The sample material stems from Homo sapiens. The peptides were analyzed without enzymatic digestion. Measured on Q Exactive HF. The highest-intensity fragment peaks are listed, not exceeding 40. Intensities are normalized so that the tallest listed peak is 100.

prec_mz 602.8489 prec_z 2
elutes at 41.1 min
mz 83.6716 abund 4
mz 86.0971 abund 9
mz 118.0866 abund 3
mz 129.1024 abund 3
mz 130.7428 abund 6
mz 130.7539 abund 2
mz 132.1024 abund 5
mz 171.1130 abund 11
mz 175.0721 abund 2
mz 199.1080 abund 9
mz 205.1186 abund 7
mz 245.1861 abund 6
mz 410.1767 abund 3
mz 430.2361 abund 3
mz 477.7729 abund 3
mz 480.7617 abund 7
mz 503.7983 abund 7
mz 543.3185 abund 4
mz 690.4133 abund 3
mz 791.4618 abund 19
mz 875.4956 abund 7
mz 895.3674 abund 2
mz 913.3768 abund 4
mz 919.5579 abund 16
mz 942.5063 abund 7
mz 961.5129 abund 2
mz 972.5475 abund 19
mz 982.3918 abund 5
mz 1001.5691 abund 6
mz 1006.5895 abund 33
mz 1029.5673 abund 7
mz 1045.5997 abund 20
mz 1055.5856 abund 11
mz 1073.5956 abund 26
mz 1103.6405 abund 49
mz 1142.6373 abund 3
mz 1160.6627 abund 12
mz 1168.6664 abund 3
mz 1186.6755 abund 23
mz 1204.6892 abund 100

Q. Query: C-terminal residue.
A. L/I, that is, leucine or isoleucine.

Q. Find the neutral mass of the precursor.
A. The value is 1203.683 Da, the product of (m/z − 1.00728) and 2.

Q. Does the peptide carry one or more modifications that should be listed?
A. Negative.

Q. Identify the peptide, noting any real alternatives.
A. TPSKTRTSTLL - very strong, 99%

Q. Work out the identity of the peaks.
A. prec at 1204.69, y10 at 1103.64, y9 at 1006.59, b10 at 1073.60, a10 at 1045.60, y7 at 791.46, y8 at 919.56, a2 at 171.11, b10-H2O at 1055.59, b2 at 199.11, imm(L/I) at 86.10, b9-H2O at 942.51, b9++ at 480.76, y9++ at 503.80, y2 at 245.19, y1 at 132.10, y10-H2O++ at 543.32, y6 at 690.41, b8++ at 430.24

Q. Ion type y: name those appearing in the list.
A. y1, y2, y6, y7, y8, y9 and y10.